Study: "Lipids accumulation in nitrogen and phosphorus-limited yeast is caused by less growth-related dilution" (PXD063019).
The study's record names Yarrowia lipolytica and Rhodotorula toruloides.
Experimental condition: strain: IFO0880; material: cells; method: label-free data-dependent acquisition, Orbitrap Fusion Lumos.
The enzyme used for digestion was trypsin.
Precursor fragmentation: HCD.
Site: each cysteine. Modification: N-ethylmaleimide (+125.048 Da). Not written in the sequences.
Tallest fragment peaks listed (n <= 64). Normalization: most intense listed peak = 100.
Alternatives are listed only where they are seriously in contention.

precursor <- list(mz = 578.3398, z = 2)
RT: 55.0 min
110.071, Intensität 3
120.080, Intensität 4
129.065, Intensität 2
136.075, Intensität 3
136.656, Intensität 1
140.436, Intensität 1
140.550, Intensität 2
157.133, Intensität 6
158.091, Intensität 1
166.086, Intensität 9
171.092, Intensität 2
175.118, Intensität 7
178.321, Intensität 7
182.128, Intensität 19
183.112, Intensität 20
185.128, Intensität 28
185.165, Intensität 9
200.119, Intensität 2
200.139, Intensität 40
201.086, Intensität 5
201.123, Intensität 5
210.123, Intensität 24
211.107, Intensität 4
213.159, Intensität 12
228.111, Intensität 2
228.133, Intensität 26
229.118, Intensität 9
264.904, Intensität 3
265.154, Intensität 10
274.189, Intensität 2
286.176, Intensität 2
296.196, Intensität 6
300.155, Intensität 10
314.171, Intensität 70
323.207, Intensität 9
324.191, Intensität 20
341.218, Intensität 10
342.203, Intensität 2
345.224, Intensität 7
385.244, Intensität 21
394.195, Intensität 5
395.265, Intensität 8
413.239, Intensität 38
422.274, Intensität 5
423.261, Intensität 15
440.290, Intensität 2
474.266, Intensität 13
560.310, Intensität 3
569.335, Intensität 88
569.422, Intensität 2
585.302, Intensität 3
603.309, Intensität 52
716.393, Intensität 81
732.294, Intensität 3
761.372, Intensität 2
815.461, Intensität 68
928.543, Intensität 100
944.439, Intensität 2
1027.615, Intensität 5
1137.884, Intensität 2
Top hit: QVIVIEEAVR
P(correct): 99%
Elemental formula: C51H90N14O16; Monoisotopic mass: 1154.6659 Da; Error: -0.8 ppm; Neutral mass: 1154.665 Da; Order taken from the database: none
Labelled peaks: y8 at 928.543; parent-H2O++ at 569.335; y6 at 716.393; y7 at 815.461; y5 at 603.309; a2 at 200.139; b2 at 228.133; b2-H2O at 210.123; b3-NH3 at 324.191; b4-NH3 at 423.261; y4 at 474.266; int VI at 213.159; int EAV at 300.155; b3 at 341.218; b3-H2O at 323.207; int VI-CO at 185.165; y3 at 345.224; y1 at 175.118; y9 at 1027.615; b4-H2O at 422.274; int EA at 201.086; b2-NH3 at 211.107; y5-H2O at 585.302; y2 at 274.189; b4 at 440.290; int VIE at 342.203; y1-NH3 at 158.091